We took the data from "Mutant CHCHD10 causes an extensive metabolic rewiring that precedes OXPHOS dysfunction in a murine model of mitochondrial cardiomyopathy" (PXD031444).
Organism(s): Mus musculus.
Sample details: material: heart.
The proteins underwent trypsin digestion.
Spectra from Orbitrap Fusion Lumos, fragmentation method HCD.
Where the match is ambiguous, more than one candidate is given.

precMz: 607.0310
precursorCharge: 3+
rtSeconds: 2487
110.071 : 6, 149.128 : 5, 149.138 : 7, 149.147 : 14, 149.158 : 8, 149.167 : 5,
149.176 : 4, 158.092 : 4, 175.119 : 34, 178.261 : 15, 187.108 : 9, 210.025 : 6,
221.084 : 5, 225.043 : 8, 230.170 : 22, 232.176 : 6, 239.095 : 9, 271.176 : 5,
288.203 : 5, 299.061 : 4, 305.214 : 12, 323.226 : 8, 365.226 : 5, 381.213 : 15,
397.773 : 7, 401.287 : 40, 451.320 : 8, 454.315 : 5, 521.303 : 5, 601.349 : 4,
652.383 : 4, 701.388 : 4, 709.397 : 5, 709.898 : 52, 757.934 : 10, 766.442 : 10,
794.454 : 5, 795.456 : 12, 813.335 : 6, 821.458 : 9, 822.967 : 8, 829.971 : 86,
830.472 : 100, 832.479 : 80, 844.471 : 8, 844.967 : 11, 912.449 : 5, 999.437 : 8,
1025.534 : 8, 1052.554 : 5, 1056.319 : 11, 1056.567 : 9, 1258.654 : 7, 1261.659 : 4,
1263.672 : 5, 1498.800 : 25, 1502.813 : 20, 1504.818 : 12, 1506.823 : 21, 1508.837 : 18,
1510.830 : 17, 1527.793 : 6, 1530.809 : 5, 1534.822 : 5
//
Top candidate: (+304.21)-GK(+304.21)LD(-18.01)GNQDLIR
Probability correct: 60%
Also possible: (+304.21)-GK(+304.21)LDGNQD(-18.01)LIR, 25%
Same sequence; the site is what is uncertain.
Protein's organism: Mus musculus; Observed mass: 1818.071 Da
Annotated peaks (top candidate): y1 at 175.12, y2 at 288.20, y3 at 401.29, y8 at 912.45, y9 at 1025.53, b2^2 at 397.77, b3^2 at 454.32, b7^2 at 652.38, b8^2 at 709.90, b9^2 at 766.44, y1-NH3 at 158.09, y2-NH3 at 271.18, b8-NH3^2 at 701.39, b9-NH3^2 at 757.93, precursor-NH3^3 at 601.35, intact tag at 305.21